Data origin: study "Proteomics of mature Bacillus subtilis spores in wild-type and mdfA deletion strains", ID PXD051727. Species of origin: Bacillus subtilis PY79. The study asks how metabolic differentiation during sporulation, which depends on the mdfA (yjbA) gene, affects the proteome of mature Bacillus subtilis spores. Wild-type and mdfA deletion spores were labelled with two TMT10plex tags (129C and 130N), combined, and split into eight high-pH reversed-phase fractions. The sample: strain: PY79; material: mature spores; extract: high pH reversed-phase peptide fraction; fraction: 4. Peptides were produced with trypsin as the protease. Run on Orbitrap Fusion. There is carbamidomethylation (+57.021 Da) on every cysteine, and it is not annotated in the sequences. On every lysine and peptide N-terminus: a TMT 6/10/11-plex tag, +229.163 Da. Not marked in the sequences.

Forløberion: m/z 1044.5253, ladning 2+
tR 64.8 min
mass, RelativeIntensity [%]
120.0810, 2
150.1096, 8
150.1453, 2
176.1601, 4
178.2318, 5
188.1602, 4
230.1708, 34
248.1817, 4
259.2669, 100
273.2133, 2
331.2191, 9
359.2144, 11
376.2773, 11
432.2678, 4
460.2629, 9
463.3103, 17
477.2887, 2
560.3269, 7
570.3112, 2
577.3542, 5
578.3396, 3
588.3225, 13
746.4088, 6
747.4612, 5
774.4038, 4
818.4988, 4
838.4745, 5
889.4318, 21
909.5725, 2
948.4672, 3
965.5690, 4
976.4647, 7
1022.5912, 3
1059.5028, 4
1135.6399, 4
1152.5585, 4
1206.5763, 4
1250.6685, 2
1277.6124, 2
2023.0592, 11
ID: ETQWDSM(+15.99)FAGLNSK
P(correct): 99%
Alternatives: -
Mods: oxidation on M7
Theoretical neutral mass: 2087.0399 Da
Precursor mass error: -1.9 ppm
Matched intensity: 55%
Backbone bonds with an ion: 12 of 13
From protein: L-cystine-binding protein TcyA (tcyA, P42199)
Residues: 91-104
Taxon: Bacillus subtilis
Neutral mass: 2087.036 Da
Stretches of unproven order: G10-L11
Peaks accounted for: {"230.1708": "cleaved tag", "889.4318": "b5", "463.3103": "y2", "588.3225": "b3", "376.2773": "y1", "359.2144": "b1", "331.2191": "a1", "460.2629": "b2", "976.4647": "b6", "560.3269": "a3", "746.4088": "a4", "747.4612": "y5", "577.3542": "y3", "1059.5028": "b7-CH4SO", "818.4988": "y6", "1135.6399": "y9-CH4SO", "774.4038": "b4", "1206.5763": "b8-CH4SO", "432.2678": "a2", "965.5690": "y7", "948.4672": "a6", "120.0810": "imm. F", "570.3112": "b3-H2O", "1250.6685": "y10-CH4SO", "1277.6124": "b9-CH4SO"}